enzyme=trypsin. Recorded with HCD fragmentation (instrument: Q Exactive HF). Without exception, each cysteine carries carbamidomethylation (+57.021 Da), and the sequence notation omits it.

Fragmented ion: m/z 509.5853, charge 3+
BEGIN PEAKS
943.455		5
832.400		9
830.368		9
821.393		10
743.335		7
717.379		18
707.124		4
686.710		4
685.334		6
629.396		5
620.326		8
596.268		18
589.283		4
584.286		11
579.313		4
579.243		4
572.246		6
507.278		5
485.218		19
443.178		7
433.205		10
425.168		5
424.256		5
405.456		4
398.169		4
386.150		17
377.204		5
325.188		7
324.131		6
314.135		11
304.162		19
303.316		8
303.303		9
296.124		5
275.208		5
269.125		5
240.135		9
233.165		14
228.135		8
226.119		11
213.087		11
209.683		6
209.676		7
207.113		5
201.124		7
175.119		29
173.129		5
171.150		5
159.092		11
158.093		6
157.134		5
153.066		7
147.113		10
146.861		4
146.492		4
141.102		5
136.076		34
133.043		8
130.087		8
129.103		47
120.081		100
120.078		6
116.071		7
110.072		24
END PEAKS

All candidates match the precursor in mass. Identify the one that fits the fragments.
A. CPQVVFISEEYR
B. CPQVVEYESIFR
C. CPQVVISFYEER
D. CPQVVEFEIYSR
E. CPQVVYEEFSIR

Choice C, CPQVVISFYEER.

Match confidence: 0.99
Labelled peaks:
y1 175.119
y2 304.162
y3 433.205
y4 596.268
y5 743.335
y6 830.368
y7 943.455
b3 386.150
b4 485.218
b5 584.286
y1-NH3 158.093
y4-NH3 579.243
a1 133.043
int(IS-CO) 173.129
int(IS) 201.124
int(PQ) 226.119
int(QV) 228.135
int(PQV) 325.188
int(SFY) 398.169
int(PQVV) 424.256
immonium F 120.081
immonium Y 136.076